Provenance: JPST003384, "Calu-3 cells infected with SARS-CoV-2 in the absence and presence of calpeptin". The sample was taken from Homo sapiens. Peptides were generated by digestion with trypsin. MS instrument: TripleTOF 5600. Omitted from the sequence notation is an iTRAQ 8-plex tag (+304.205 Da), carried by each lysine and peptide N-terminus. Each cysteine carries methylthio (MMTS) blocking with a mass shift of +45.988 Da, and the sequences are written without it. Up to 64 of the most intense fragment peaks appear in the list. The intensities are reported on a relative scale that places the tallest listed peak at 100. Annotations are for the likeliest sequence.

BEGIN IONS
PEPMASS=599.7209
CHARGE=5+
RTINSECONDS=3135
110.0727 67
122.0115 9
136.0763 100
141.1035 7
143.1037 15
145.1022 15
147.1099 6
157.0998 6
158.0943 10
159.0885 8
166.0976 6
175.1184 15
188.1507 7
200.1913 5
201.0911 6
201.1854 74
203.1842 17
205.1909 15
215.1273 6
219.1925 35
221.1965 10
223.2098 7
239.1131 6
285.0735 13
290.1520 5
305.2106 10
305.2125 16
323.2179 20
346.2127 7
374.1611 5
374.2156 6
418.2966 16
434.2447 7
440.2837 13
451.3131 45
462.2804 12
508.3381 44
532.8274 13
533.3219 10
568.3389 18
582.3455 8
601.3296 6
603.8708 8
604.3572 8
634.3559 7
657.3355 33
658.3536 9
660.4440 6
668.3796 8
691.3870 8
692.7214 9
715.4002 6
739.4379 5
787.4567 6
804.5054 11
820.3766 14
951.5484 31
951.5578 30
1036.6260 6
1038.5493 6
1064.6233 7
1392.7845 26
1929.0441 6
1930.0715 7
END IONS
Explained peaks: 451.3131 -> y1, 508.3381 -> y2, 657.3355 -> y3, 951.5578 -> b5, 1064.6233 -> b6, 532.8274 -> b6 2+, 568.3389 -> b7 2+, 603.8708 -> b8 2+, 668.3796 -> b9 2+, 1392.7845 -> b10, 1929.0441 -> b15, 1038.5493 -> b16 2+, 692.7214 -> b16 3+, 787.4567 -> b4-NH3, 239.1131 -> internal-HT, 110.0727 -> imm H, 136.0763 -> imm Y, 305.2125 -> cleaved tag
Candidate sequences:
- RTELFIAAEGIHTGQFVYCGK, 99%
Molecular formula: C121[13C]14H212N34[15N]2O36S2
Monoisotopic mass: 2993.5717 Da
Mass error: -1.2 ppm
Intensity explained: 46%
Backbone bonds with an ion: 11 of 20
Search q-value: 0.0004
Neutral mass: 2993.568 Da
Residues the ladder does not order: R1-F5, I11-Q15, V17-Y18